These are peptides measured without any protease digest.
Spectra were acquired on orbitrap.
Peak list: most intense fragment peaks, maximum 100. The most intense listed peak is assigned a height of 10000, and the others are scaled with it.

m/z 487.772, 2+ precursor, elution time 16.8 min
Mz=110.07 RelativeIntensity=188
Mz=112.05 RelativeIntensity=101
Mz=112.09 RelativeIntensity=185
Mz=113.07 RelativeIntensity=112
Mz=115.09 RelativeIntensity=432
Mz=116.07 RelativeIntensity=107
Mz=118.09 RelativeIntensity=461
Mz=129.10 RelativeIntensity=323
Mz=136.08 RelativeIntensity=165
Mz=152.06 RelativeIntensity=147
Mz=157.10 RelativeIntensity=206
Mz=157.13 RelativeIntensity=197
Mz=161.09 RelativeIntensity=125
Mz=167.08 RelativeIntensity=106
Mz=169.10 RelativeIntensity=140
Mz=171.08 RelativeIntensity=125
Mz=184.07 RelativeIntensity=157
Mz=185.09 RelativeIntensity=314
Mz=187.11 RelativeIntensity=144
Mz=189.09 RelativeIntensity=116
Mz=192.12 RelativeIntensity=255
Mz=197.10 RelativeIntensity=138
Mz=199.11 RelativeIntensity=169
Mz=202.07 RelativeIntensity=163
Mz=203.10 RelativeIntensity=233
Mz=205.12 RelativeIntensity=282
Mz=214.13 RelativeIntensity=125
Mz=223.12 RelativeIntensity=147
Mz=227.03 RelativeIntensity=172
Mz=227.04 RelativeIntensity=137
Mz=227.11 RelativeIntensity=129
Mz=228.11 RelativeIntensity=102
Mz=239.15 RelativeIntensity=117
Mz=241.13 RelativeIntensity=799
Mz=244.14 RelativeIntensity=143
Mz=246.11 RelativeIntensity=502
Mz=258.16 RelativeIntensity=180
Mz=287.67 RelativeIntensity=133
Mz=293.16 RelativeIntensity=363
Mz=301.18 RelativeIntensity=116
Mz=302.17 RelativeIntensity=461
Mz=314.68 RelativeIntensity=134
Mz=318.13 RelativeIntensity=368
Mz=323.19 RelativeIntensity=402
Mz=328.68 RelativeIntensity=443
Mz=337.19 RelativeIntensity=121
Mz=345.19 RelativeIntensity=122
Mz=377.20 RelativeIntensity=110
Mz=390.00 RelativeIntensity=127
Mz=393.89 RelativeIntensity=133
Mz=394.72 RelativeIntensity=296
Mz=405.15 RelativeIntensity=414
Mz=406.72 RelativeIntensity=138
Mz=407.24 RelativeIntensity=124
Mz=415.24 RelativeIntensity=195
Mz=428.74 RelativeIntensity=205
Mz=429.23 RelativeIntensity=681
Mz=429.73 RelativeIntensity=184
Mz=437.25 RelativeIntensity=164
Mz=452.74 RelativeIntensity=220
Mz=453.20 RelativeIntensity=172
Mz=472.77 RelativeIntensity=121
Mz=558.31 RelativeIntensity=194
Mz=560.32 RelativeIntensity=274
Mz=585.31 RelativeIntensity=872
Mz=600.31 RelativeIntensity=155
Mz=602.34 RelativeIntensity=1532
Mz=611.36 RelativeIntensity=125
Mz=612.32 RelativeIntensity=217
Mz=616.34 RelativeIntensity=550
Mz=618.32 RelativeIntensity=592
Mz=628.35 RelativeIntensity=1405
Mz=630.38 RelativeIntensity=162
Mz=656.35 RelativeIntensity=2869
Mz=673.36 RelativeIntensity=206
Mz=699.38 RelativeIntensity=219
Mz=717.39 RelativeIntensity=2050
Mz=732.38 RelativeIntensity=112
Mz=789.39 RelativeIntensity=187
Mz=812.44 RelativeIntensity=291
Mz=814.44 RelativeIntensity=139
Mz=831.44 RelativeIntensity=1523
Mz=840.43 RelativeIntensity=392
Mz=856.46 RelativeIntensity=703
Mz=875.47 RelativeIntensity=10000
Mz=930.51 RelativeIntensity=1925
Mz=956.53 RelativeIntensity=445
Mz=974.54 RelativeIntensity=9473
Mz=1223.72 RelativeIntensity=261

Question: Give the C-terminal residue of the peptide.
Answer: The residue is valine (V).

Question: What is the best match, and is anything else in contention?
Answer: TRTSRAPSV
Certainty: high, 99%
Other candidates: nothing close

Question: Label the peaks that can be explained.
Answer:
- y1, 118.09
- y2, 205.12
- y3, 302.17
- y6, 616.34
- y7, 717.39
- y8 2+, 437.25
- b2, 258.16
- b5, 602.34
- b6 2+, 337.19
- b8 2+, 429.23
- y2-H2O, 187.11
- y7-H2O, 699.38
- y8-NH3, 856.46
- y8-NH3 2+, 428.74
- b2-NH3, 241.13
- b5-NH3, 585.31
- b5-NH3 2+, 293.16
- b6-NH3, 656.35
- b6-NH3 2+, 328.68
- b7-NH3 2+, 377.20
- b8-NH3, 840.43
- prec, 974.54
- int. RTS, 345.19
- imm. R-NH3, 112.09